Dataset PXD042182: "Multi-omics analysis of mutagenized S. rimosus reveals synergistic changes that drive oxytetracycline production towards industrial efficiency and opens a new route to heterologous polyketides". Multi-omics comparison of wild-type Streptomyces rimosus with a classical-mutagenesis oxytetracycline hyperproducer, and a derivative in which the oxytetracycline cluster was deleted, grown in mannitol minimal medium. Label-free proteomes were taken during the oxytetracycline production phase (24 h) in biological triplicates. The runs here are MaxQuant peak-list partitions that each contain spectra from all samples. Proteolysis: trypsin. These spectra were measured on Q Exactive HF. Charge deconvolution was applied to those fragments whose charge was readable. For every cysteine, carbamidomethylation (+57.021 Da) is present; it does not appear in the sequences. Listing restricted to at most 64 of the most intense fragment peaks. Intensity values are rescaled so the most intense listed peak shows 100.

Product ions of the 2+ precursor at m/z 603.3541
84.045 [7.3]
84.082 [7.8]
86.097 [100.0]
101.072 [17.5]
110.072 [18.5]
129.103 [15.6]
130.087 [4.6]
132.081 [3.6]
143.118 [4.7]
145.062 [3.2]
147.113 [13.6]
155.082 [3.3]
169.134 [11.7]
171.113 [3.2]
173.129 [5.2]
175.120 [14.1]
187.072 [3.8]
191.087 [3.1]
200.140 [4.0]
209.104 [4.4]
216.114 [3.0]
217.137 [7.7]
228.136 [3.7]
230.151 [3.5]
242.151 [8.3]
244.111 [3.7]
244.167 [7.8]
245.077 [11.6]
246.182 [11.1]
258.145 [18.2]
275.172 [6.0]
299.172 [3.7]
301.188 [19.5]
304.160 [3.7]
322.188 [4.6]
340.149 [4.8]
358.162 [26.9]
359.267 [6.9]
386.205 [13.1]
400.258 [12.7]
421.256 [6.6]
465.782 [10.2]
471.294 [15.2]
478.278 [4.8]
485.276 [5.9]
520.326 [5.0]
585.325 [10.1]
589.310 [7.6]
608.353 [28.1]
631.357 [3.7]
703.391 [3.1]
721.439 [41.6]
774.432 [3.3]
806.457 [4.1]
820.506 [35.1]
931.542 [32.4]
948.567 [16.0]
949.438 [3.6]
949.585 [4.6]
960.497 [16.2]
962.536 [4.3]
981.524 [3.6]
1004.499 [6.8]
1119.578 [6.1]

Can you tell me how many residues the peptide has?
Number of residues: 12.

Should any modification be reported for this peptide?
No modifications to list.

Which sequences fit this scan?
1) SGIQVLHAVGPK - very strong

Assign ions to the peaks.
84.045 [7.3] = imm. Q-NH3
84.082 [7.8] = imm. K-NH3
86.097 [100.0] = imm. L/I
101.072 [17.5] = imm. Q
110.072 [18.5] = imm. H
129.103 [15.6] = y1-H2O
130.087 [4.6] = y1-NH3
132.081 [3.6] = ?
143.118 [4.7] = int. GI-CO
145.062 [3.2] = b2
147.113 [13.6] = y1
155.082 [3.3] = int. GP
169.134 [11.7] = ?
171.113 [3.2] = int. GI
173.129 [5.2] = ?
175.120 [14.1] = ?
187.072 [3.8] = ?
191.087 [3.1] = ?
200.140 [4.0] = int. QV-CO
209.104 [4.4] = int. HA
216.114 [3.0] = ?
217.137 [7.7] = ?
228.136 [3.7] = int. QV
230.151 [3.5] = a3
242.151 [8.3] = int. IQ
244.111 [3.7] = ?
244.167 [7.8] = y2
245.077 [11.6] = ?
246.182 [11.1] = ?
258.145 [18.2] = b3
275.172 [6.0] = ?
299.172 [3.7] = int. GIQ
301.188 [19.5] = y3
304.160 [3.7] = ?
322.188 [4.6] = int. LHA
340.149 [4.8] = ?
358.162 [26.9] = ?
359.267 [6.9] = ?
386.205 [13.1] = b4
400.258 [12.7] = y4
421.256 [6.6] = int. VLHA
465.782 [10.2] = ?
471.294 [15.2] = y5
478.278 [4.8] = int. QVLH
485.276 [5.9] = b5
520.326 [5.0] = ?
585.325 [10.1] = ?
589.310 [7.6] = ?
608.353 [28.1] = y6
631.357 [3.7] = ?
703.391 [3.1] = ?
721.439 [41.6] = y7
774.432 [3.3] = ?
806.457 [4.1] = b8
820.506 [35.1] = y8
931.542 [32.4] = y9-NH3
948.567 [16.0] = y9
949.438 [3.6] = ?
949.585 [4.6] = ?
960.497 [16.2] = ?
962.536 [4.3] = ?
981.524 [3.6] = ?
1004.499 [6.8] = ?
1119.578 [6.1] = ?

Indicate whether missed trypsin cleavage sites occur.
Missed sites: 0.

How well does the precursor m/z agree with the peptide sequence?
The error is +0.7 ppm, given a calculated m/z of 603.3537.